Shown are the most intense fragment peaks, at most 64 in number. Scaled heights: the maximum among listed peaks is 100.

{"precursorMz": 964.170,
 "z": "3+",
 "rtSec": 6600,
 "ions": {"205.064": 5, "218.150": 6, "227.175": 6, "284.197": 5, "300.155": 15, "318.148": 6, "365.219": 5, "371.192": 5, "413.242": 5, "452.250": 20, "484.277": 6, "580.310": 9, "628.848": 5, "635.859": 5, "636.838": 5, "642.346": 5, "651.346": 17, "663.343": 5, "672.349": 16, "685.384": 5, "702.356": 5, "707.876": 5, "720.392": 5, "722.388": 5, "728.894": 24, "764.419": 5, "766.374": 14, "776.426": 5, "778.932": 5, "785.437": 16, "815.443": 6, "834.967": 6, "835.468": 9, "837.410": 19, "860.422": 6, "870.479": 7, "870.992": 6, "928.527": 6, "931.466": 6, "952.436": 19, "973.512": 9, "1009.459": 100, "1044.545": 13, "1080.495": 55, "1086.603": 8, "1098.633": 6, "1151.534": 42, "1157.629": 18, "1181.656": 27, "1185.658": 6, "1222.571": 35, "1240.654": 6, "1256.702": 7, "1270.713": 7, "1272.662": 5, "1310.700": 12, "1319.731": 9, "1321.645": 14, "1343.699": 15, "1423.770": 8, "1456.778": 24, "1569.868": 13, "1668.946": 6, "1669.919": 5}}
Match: GEILASAPHPEGLALLVAAAGDADAQSFAK - confident, 99%
Mods: none | Calculated mass: 2889.4872 Da | Explained intensity: 71% | Bond coverage: 21 of 29
Assignments:
218.150: y2
227.175: internal-IL
284.197: internal-LVA
300.155: b3
365.219: y3
371.192: internal-EGLA
413.242: b4
452.250: y4
484.277: b5
580.310: y5
636.838: b13(2+)
642.346: b7
651.346: y6
663.343: b14-18(2+)
672.349: b14(2+)
728.894: b15(2+)
766.374: y7
776.426: b16-18(2+)
785.437: b16(2+)
834.967: b17(2+)
835.468: b17(2+) 13C
837.410: y8
952.436: y9
973.512: b10
1009.459: y10
1080.495: y11
1151.534: y12
1222.571: y13
1272.662: b13
1321.645: y14
1343.699: b14
1456.778: b15
1569.868: b16
1668.946: b17

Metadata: organism=Methylocystis hydrogenophila. The study tests whether the type IIa methanotroph Methylocystis sp. strain SC2 can use hydrogen together with methane to raise biomass and protein yield. Cultures were grown at different CH4/O2 ratios with or without added H2, and their proteomes were compared by label-free proteomics. Recorded for this sample: strain: SC2; material: cells. Proteolytic enzyme: trypsin. The data come from Q Exactive.